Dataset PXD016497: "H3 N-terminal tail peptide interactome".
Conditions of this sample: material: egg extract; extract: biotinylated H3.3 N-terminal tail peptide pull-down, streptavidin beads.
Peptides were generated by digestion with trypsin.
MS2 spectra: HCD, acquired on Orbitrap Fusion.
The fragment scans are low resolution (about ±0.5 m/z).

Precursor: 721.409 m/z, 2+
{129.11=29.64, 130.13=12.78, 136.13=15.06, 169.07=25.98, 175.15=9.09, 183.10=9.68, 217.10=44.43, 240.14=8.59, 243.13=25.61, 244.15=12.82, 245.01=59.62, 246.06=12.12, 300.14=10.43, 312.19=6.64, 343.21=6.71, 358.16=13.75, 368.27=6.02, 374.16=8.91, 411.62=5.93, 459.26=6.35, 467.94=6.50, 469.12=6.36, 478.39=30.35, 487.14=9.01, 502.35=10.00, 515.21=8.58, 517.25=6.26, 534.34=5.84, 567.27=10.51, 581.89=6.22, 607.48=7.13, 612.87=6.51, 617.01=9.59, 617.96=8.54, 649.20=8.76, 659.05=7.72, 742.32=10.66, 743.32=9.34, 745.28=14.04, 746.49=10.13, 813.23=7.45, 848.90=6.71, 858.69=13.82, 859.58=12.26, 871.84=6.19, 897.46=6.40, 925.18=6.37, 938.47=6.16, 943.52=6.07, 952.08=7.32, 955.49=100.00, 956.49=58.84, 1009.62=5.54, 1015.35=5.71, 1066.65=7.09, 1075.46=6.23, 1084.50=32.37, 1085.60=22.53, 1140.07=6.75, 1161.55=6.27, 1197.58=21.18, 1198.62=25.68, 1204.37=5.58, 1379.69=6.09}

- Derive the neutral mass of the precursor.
  By the relation M = (m/z − 1.00728) × 2, M is 1440.803 Da.

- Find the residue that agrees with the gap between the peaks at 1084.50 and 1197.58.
  Spacing 113.08 -> leucine or isoleucine (L/I), residue mass 113.08.

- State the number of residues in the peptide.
  The peptide has 12 residues.

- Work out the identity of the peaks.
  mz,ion
955.49,y_8
245.01,b_2
956.49,y_8+i
217.10,a_2
1084.50,y_9
478.39,y_8^2
1085.60,y_9+i
1197.58,y_10
745.28,y_6
358.16,b_3
502.35,y_4
175.15,y_1
487.14,b_4
1066.65,y_9-18
459.26,a_4
938.47,y_8-17

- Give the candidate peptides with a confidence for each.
  1. LMIEPLQDTLLR (prob. 99%)

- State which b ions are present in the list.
  b2, b3 and b4.

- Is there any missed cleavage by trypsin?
  The peptide contains none.